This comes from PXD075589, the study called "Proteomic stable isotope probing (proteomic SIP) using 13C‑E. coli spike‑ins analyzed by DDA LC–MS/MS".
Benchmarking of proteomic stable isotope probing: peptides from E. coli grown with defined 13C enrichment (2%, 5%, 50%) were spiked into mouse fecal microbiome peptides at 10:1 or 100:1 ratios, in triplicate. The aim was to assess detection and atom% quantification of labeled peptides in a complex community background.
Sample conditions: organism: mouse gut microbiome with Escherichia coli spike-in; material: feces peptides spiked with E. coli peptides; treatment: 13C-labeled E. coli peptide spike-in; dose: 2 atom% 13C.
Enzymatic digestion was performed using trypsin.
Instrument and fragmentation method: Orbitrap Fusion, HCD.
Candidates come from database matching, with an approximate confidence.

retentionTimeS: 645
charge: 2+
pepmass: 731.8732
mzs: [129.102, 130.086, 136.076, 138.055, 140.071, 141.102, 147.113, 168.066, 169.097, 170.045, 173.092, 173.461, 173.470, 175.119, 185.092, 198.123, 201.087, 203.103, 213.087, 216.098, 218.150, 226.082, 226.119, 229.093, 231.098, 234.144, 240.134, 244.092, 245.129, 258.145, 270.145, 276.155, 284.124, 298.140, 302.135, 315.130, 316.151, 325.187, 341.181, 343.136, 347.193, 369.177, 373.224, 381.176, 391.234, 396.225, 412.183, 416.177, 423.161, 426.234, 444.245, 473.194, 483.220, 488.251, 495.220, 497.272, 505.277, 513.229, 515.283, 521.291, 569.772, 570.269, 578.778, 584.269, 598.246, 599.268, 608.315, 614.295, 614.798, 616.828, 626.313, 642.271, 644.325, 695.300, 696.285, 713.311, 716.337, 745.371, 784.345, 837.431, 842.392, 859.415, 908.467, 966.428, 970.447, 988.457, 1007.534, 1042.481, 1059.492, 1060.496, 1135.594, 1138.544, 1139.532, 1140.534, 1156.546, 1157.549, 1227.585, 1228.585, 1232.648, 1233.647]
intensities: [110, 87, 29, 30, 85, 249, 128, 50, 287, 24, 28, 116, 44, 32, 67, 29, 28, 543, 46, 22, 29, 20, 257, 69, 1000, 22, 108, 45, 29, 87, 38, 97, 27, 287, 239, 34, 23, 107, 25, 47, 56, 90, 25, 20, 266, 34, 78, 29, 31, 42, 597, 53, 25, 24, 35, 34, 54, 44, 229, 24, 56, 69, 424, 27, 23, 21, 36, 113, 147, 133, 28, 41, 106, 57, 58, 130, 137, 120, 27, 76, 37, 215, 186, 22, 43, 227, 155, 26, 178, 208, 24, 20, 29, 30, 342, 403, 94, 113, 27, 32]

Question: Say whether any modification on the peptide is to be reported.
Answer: Nope.

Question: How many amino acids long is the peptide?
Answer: Residues: 14.

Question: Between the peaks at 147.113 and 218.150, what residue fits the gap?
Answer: The residue mass of alanine (A) is 71.037, which matches the gap of 71.037.

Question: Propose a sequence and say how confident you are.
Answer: TEPQVASTQTTTAK
Assignment confidence: 0.99

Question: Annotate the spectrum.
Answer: 231.10 b2; 203.10 a2; 908.47 y9; 1007.53 y10; 616.83 y12++; 147.11 y1; 1228.59 b12-H2O M+1; 129.10 y1-H2O; 240.13 int(VAS-H2O); 325.19 int(PQV); 1227.59 b12-H2O; 130.09 y1-NH3; 258.15 int(VAS); 837.43 y8; 213.09 b2-H2O; 396.23 int(PQVA); 1233.65 y12 M+1; 218.15 y2; 626.31 b6; 1232.65 y12; 521.29 y5; 1135.59 y11